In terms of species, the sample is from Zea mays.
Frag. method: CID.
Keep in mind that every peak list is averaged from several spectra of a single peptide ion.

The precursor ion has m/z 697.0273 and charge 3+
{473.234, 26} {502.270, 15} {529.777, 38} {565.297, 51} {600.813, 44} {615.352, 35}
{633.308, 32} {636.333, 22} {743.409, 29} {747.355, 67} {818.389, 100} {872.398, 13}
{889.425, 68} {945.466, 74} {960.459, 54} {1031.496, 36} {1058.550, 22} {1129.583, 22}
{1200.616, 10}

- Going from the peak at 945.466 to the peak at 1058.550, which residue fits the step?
  For a gap of 113.084, the match is leucine or isoleucine (L/I), with residue mass 113.084.

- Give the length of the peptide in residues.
  Its length is 19 residues.

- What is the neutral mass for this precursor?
  It comes to 2088.060 Da, via (m/z − 1.00728) × 3.

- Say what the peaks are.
  y(5)+ at 633.308; y(6)+ +N at 747.355; y(7)+ +A at 818.389; y(8)+ +A at 889.425; y(9)+ +A at 960.459; y(10)+ +A at 1031.496; b(4)+ at 502.270; b(5)+ +L at 615.352; b(6)+ +Q at 743.409; b(8)+ +SD at 945.466; b(8)++ at 473.234; b(9)+ +I at 1058.550; b(9)++ at 529.777; b(10)+ +A at 1129.583; b(10)++ at 565.297; b(11)+ +A at 1200.616; b(11)++ at 600.813; b(12)++ +A at 636.333; y(8)-NH3+ at 872.398

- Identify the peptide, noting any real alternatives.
  RFPTLQSDIAAAANESLER
Conf.: 99%